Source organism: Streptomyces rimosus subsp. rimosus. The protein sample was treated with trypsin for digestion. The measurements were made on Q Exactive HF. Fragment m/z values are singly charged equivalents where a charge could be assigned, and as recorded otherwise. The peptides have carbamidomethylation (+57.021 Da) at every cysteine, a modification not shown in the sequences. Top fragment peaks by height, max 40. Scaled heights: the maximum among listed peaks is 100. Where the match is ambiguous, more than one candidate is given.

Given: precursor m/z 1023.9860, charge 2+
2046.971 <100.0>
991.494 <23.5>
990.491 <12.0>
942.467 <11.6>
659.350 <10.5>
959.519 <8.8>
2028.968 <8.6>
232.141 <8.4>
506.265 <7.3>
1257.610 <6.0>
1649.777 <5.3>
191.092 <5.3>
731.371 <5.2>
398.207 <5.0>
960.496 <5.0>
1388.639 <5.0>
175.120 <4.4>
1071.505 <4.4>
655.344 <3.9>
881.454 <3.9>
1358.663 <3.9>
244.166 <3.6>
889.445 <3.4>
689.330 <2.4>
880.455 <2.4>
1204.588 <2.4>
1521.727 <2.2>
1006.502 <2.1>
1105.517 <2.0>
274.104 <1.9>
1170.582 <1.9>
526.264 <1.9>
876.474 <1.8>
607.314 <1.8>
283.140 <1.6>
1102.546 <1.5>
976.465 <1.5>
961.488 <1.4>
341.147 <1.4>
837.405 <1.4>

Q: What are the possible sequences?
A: KGPDGAYTSVEPADGAIADGR, 99%

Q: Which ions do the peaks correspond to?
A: 175.120 [y1]; 232.141 [y2]; 341.147 [internal PDGA]; 398.207 [b4]; 526.264 [b6]; 659.350 [y7]; 689.330 [b7]; 942.467 [y10]; 1071.505 [y11]; 1105.517 [b11]; 1170.582 [y12]; 1257.610 [y13]; 1358.663 [y14]; 1388.639 [b14]; 1521.727 [y15]; 1649.777 [y17]; 2046.971 [p]

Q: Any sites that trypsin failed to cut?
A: Missed cleavage count: 1; located after K1.

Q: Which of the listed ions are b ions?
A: b4, b6, b7, b11 and b14.

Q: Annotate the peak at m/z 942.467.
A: The ion y10 accounts for m/z 942.467: the last 10 residues (PADGAIADGR), charge 1+.